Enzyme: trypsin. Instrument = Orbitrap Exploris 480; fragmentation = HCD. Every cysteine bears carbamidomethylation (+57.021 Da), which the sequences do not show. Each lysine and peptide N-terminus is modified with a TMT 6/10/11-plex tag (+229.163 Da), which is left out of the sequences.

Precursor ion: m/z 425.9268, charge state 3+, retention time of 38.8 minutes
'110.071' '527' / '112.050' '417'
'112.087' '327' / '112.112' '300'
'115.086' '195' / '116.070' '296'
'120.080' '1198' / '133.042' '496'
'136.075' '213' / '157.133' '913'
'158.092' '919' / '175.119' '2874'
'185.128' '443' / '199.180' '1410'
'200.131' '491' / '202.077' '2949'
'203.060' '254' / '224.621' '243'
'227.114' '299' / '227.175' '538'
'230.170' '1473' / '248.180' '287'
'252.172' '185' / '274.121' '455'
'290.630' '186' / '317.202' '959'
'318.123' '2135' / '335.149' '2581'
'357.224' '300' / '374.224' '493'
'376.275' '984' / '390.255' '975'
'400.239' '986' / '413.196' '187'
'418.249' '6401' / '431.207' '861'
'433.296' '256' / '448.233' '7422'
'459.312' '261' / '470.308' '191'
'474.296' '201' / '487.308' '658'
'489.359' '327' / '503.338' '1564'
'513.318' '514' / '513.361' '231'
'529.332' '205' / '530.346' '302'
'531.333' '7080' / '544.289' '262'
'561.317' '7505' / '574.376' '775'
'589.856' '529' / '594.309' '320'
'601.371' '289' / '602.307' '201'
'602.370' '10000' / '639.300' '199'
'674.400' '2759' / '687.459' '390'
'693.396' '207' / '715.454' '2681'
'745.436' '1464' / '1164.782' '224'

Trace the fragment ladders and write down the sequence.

Given a precursor m/z of 425.9268 and a charge of 3+, the neutral mass equals 1274.759 Da.

Series: y; read from: C-terminus; start: water plus a proton (19.018):
y1 175.119: +156.101 = R
y2 335.149: +160.030 = C(+57.02)
y3 448.233: +113.084 = L/I
y4 561.317: +113.084 = L/I
y5 674.400: +113.083 = L/I
y6 745.436: +71.036 = A
Whole peptide (MH+) minus the last y ion: 530.33 = an unresolved gap

b-ion ladder, read starting at the N-terminus, from a single proton (1.007):
b1 317.202: +316.195 = S with the terminal +229.16
b2 418.249: +101.047 = T
b3 531.333: +113.084 = L/I
b4 602.370: +71.037 = A
b5 715.454: +113.084 = L/I

STIALLLCR, calculated mass 1274.758 Da, is the peptide that was matched. The masses do not tell L from I, so that choice is not read from the ladders.

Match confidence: 99%
Fragment annotation: 602.370: b4 | 561.317: y4 | 448.233: y3 | 531.333: b3 | 418.249: b2 | 175.119: y1 | 674.400: y5 | 715.454: b5 | 335.149: y2 | 318.123: y2-NH3 | 503.338: a3 | 230.170: whole tag | 745.436: y6 | 199.180: int LL-CO | 400.239: b2-H2O | 390.255: a2 | 317.202: b1 | 158.092: y1-NH3 | 157.133: int IA-CO | 431.207: y3-NH3 | 574.376: a4 | 227.175: int LL | 513.318: b3-H2O | 133.042: immonium C(cam) | 274.121: int LC | 185.128: int IA | 687.459: a5 | 112.087: immonium R-NH3 | 544.289: y4-NH3 | 224.621: y3(2+)